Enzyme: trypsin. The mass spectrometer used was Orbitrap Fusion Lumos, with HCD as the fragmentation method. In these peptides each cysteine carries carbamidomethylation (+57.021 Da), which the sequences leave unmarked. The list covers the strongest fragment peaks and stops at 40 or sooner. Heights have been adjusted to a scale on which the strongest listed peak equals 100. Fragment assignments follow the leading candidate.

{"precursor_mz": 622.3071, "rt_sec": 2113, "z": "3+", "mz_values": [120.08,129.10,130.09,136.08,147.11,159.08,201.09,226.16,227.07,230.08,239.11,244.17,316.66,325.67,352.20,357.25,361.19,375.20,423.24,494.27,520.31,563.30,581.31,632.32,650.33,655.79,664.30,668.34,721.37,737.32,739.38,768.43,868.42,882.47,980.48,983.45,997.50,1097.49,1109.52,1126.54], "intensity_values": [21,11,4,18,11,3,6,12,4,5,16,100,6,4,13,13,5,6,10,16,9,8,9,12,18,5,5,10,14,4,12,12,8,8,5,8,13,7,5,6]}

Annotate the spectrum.
244.17 [y2], 120.08 [imm. F], 650.33 [b7-H2O], 136.08 [imm. Y], 239.11 [b2], 494.27 [b5], 721.37 [b8-H2O], 352.20 [b3], 357.25 [y3], 997.50 [y8], 768.43 [y6], 739.38 [b8], 226.16 [y2-H2O], 147.11 [y1], 129.10 [y1-H2O], 668.34 [b7], 423.24 [b4], 581.31 [b6], 520.31 [y4], 882.47 [y7], 983.45 [b10], 868.42 [b9], 563.30 [b6-H2O], 1097.49 [b11], 1126.54 [y9], 201.09 [internal AE], 664.30 [b13-H2O(2+)], 1109.52 [y9-NH3], 361.19 [b8-H2O(2+)], 980.48 [y8-NH3], 230.08 [internal DN], 130.09 [y1-NH3], 325.67 [b7-H2O(2+)], 159.08 [internal AS]

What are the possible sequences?
THIAASSAEDNFTYIPK
Conf.: near certain

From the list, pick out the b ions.
b2, b3, b4, b5, b6, b7, b8, b9, b10 and b11.

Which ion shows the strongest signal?
Ion: y2. m/z: 244.17. Corresponds to the last 2 residues (PK), charge 1+.

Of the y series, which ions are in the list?
y1, y2, y3, y4, y6, y7, y8 and y9.